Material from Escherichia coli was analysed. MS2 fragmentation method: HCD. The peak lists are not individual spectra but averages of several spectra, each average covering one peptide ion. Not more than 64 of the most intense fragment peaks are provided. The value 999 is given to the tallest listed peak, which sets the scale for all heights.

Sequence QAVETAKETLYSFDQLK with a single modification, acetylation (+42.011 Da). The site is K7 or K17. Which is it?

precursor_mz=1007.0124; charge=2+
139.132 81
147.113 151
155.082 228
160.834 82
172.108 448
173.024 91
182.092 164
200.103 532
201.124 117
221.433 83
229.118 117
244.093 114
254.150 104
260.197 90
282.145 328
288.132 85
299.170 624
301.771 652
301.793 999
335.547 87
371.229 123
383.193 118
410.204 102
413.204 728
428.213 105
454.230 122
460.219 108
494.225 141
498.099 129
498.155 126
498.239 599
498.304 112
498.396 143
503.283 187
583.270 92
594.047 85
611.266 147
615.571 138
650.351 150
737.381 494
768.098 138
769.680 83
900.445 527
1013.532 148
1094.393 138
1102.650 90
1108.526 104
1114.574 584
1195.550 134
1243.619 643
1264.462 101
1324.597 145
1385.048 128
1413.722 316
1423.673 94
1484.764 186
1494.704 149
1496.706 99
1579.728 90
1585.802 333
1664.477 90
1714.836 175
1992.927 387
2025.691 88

The answer is K7, corresponding to QAVETAK(ac)ETLYSFDQLK. Putting the modification on K7 matches y7 at 900.445, y9 at 1114.574 and y10 at 1243.619; putting it on K17 does not.

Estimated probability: 0.99
Assignments: y1 147.113, y2 260.197, y4 503.283, y5 650.351, y6 737.381, y7 900.445, y8 1013.532, y9 1114.574, y10 1243.619, y11 1413.722, y12 1484.764, y13 1585.802, y14 1714.836, b2 200.103, b3 299.170, b4 428.213, y3-17 371.229, b2-18 182.092, b3-17 282.145, b4-18 410.204, b6-17 583.270, a2 172.108, internal VE-28 201.124, internal VE 229.118, internal DQ 244.093